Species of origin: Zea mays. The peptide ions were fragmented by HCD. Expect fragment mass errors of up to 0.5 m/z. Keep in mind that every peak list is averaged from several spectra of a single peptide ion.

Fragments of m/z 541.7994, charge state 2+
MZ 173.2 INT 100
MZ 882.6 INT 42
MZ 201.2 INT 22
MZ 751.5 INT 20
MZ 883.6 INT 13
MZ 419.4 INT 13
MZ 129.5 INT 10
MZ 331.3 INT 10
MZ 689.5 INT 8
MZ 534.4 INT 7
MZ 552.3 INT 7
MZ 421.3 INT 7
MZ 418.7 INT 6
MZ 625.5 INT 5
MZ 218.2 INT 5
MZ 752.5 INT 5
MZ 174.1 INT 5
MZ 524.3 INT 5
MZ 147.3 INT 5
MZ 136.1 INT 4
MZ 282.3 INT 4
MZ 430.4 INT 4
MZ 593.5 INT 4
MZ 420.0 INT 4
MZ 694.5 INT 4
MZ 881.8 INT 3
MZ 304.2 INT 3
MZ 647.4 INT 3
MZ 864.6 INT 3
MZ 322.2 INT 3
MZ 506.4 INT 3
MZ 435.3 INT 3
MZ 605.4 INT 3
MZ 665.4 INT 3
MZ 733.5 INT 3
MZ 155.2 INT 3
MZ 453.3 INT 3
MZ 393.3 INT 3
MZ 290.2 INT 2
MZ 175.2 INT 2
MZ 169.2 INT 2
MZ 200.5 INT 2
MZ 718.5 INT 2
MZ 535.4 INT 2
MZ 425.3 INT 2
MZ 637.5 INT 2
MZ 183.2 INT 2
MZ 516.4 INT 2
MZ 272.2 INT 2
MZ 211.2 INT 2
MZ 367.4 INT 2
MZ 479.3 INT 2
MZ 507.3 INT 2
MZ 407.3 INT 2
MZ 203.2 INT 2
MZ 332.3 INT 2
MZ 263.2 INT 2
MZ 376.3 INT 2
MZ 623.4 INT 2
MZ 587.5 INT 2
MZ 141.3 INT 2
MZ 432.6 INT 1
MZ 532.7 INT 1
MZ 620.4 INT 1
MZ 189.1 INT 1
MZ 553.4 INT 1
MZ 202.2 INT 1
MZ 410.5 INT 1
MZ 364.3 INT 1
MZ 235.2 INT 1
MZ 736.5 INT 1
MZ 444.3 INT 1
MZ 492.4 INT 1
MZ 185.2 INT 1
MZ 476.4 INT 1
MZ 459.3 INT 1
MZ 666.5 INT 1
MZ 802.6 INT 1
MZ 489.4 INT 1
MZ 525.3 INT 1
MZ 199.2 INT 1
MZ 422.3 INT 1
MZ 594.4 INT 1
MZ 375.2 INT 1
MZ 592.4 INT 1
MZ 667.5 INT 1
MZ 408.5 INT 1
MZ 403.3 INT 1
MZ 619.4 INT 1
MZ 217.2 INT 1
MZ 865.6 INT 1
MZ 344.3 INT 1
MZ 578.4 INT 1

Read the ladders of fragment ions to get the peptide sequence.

The uncharged mass of the precursor at m/z 541.7994 (2+) is 1081.584 Da.

y series, read from the C-terminus, beginning at water plus a proton (19.018):
y1 147.3: +128.3 = K/Q
y2 218.2: +70.9 = A
y3 331.3: +113.1 = L/I
y4 430.4: +99.1 = V
y5 593.5: +163.1 = Y
y6 694.5: +101.0 = T
y7 751.5: +57.0 = G
y8 882.6: +131.1 = M
Step from the final y ion to the whole peptide (MH+): 200.0 = a gap that could be A + E, or C + P, or L/I + S, or T + V

With a proton (1.007) as the starting point, the b ladder from the N-terminus reads:
b2 201.2: +200.2 = a gap that could be A + E, or C + P, or L/I + S, or T + V
b(n) 752.5: +551.3 = an unresolved gap
Step from the last b ion to MH+ less water: 312.1 = a mass that would fit R + R

Result: {200.2}MGTYVLA(K/Q), incomplete where a mass is shown. Mass does not tell L from I, so L stands for either.

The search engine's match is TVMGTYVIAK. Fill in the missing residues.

The gap of 200.2 is TV, calculated 200.116.
Whole peptide: calculated 1081.584 Da, measured 1081.584.

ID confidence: 99%
Fragment matches: 173.2: a(2); 882.6: y(8); 201.2: b(2); 751.5: y(7); 883.6: y(8) M+1; 331.3: y(3); 218.2: y(2); 752.5: b(7); 147.3: y(1); 136.1: Imm-Y; 430.4: y(4); 593.5: y(5); 694.5: y(6); 304.2: a(3); 864.6: y(8)-H2O; 733.5: y(7)-H2O; 594.4: y(5) M+1